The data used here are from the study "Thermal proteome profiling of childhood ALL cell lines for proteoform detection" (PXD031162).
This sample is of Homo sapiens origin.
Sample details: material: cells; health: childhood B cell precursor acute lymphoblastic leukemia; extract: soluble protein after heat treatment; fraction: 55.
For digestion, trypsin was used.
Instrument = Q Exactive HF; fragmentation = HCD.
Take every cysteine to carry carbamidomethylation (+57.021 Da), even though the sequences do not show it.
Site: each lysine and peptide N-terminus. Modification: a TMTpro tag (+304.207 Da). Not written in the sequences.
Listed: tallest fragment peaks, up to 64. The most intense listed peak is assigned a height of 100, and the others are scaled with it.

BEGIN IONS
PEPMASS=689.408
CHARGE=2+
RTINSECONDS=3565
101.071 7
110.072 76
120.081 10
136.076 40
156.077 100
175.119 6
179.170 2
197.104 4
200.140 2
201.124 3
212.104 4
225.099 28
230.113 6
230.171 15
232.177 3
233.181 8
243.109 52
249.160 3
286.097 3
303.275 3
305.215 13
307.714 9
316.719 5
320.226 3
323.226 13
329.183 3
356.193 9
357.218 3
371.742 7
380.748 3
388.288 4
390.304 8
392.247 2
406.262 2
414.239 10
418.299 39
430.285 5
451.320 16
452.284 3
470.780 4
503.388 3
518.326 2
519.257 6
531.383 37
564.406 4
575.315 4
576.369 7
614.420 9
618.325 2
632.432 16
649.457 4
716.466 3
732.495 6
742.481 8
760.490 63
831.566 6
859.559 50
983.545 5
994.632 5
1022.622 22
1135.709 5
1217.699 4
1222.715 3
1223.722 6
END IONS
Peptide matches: {"LITQVYLSH": "high"}
PTMs: only the fixed ones | Molecular formula: C58[13C]7H105N13[15N]2O17 | Share of listed intensity explained: 77% | Bonds covered: 8 of 8 | Protein match: Integrator complex subunit 4 (INTS4, Q96HW7) | Species: Homo sapiens | Observed mass: 1376.801 Da | Residues whose order the peaks leave open: none
What each peak is:
| m/z | ion |
|---|---|
| 101.071 | Imm-Q |
| 110.072 | Imm-H |
| 136.076 | Imm-Y |
| 156.077 | y1 |
| 201.124 | int LS |
| 212.104 | int TQ-H2O |
| 225.099 | y2-H2O |
| 230.113 | int TQ |
| 243.109 | y2 |
| 305.215 | intact tag |
| 329.183 | int TQV |
| 356.193 | y3 |
| 390.304 | a1 |
| 418.299 | b1 |
| 503.388 | a2 |
| 519.257 | y4 |
| 531.383 | b2 |
| 614.420 | b3-H2O |
| 618.325 | y5 |
| 632.432 | b3 |
| 732.495 | a4 |
| 742.481 | b4-H2O |
| 760.490 | b4 |
| 831.566 | a5 |
| 859.559 | b5 |
| 994.632 | a6 |
| 1022.622 | b6 |
| 1135.709 | b7 |